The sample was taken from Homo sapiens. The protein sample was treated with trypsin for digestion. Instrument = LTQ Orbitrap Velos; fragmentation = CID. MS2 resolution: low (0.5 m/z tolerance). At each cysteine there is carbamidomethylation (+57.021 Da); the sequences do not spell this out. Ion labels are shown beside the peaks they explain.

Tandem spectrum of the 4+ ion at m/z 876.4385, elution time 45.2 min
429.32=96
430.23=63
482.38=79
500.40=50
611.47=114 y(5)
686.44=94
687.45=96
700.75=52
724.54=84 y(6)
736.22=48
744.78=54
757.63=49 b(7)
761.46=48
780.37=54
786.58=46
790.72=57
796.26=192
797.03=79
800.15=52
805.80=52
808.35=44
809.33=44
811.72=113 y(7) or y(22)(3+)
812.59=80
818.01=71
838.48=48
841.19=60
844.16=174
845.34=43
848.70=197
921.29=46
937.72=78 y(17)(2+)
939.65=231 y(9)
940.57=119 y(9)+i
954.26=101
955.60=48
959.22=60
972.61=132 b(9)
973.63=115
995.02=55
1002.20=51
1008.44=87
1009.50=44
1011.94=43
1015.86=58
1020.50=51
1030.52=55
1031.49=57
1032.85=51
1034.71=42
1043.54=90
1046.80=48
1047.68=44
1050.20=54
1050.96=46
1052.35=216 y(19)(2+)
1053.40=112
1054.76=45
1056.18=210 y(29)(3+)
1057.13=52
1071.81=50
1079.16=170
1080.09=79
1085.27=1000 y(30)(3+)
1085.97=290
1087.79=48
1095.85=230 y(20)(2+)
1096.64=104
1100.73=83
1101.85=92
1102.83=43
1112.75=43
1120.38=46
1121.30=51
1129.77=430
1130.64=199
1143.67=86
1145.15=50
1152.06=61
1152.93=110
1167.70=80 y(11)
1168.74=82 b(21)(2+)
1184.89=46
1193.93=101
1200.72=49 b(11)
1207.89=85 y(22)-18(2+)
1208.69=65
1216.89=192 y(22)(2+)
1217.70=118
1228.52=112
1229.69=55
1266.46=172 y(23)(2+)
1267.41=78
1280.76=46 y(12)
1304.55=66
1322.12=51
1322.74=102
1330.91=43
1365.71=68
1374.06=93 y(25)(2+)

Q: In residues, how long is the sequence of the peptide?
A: Residue count: 32.

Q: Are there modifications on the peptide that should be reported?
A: No, none to report.

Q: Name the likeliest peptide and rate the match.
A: IHSGSFQSQVELSNDQEKAHLDIAGSLEGHLR 99%

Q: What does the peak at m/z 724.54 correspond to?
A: m/z 724.54 is due to y(6), that is, the last 6 residues (LEGHLR), charge 1+.

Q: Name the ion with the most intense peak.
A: Identity of m/z 1085.27: y(30)(3+) - the last 30 residues (SGSFQSQVELSNDQEKAHLDIAGSLEGHLR), charge 3+.